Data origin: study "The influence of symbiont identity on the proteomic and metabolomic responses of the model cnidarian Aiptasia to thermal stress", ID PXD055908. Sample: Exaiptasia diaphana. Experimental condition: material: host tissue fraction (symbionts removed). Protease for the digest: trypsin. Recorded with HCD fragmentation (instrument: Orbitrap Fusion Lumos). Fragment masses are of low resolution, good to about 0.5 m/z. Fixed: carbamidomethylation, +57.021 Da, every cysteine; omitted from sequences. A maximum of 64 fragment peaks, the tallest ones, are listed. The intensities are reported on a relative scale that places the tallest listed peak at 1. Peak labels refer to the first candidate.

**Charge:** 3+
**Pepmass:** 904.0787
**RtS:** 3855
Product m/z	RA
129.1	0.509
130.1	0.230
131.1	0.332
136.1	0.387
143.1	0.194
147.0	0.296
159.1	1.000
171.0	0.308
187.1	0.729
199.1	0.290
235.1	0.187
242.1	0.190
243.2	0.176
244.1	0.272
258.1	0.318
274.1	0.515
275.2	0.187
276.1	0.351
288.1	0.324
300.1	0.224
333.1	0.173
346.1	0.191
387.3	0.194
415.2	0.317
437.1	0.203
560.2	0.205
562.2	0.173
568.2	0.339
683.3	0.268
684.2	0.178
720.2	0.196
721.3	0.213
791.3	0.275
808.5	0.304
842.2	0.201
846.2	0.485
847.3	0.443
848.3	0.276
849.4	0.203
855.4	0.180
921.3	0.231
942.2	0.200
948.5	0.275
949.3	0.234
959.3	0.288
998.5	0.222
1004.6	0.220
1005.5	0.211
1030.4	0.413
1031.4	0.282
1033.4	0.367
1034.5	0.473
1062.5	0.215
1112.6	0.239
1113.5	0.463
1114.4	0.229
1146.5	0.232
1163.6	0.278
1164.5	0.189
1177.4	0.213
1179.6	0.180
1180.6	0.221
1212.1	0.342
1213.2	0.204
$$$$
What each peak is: 147.0 -> y1 +K; 276.1 -> y2 +E; 568.2 -> y4 +YE; 683.3 -> y5 +D; 846.2 -> y6 +Y; 959.3 -> y7 +L; 1030.4 -> y8 +A; 1177.4 -> y9 +M[+15.9949]; 948.5 -> y15++; 1062.5 -> y17++ +DI; 1163.6 -> y19++ +TT; 1212.1 -> y20++ +P; 808.5 -> y20+++; 842.2 -> y21+++ +T; 187.1 -> b2 +SV; 288.1 -> b3 +T; 129.1 -> y1-H2O; 258.1 -> y2-H2O; 159.1 -> a2; 136.1 -> immonium Y; 1031.4 -> y8 M+1
Match: SVTPTTDISDKECVM[+15.9949]ALYDYEEK (99%)
Modified residues: oxidation on M15
Elemental formula: C115H180N26O45S2
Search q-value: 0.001
Protein match: Spectrin alpha chain (A0A913XIN2)
Organism: Exaiptasia diaphana
Measured neutral mass: 2709.214 Da
Stretches of unproven order: S1-V2, D7-I8, S9-V14, Y20-E21